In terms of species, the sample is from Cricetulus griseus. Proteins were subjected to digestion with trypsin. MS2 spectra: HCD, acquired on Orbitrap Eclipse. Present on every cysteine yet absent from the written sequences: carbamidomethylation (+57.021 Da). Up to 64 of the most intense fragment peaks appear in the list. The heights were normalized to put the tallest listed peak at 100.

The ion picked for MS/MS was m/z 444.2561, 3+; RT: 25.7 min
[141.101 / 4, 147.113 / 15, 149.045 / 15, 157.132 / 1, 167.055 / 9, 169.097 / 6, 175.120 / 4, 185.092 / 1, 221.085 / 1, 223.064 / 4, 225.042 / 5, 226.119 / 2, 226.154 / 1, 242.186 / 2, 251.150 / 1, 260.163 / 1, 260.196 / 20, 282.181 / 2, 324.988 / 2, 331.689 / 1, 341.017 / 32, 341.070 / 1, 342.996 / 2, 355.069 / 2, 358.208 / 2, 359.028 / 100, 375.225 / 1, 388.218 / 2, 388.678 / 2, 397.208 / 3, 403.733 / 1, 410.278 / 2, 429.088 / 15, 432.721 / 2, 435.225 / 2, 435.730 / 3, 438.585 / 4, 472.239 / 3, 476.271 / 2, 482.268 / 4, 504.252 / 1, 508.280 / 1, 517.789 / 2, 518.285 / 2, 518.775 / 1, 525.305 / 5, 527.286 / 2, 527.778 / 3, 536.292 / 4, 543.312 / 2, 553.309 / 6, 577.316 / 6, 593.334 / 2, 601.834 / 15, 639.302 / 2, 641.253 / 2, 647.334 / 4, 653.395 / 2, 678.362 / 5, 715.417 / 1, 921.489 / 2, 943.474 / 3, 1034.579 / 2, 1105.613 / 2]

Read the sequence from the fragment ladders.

For the precursor at m/z 444.2561 in charge state 3+, the neutral mass is 1329.746 Da.

Take water plus a proton (19.018) as the start and read the y series from the C-terminus:
y1 147.113: +128.095 = K
y2 260.196: +113.083 = L/I
y3 375.225: +115.029 = D
y4 476.271: +101.046 = T
y5 577.316: +101.045 = T
y6 678.362: +101.046 = T
y8 921.489: +243.127 = a gap (could be D + K, or R + S, in either order)
y9 1034.579: +113.090 = L/I
y10 1105.613: +71.034 = A
MH+ - last y ion: 225.14 = a gap (could be K + P, in either order)

b-ion ladder, read starting at the N-terminus, from a single proton (1.007):
b2 226.154: +225.147 = a gap (could be K + P, in either order)
b4 410.278: +184.124 = a gap (could be A + L/I, in either order)
b5 525.305: +115.027 = D
b6 653.395: +128.090 = K

Partial sequence: (225.147 Da)ALDKTTTDLK. Each L may be isoleucine.

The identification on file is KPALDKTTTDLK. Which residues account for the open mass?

225.147: KP, 225.148 by calculation
Total: 1329.750 Da calculated, 1329.746 Da from the precursor.

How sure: confident
Peak identities: {"147.113": "y1", "226.154": "b2", "242.186": "y2-H2O", "260.196": "y2", "282.181": "int(PAL)", "375.225": "y3", "397.208": "int(PALD)", "403.733": "y7(2+)", "410.278": "b4", "438.585": "precursor-NH3(3+)", "476.271": "y4", "508.280": "b5-NH3", "517.789": "y9(2+)", "525.305": "b5", "527.286": "b10-H2O(2+)", "527.778": "b10-NH3(2+)", "536.292": "b10(2+)", "553.309": "y10(2+)", "577.316": "y5", "601.834": "y11(2+)", "653.395": "b6", "678.362": "y6", "921.489": "y8", "1034.579": "y9", "1105.613": "y10"}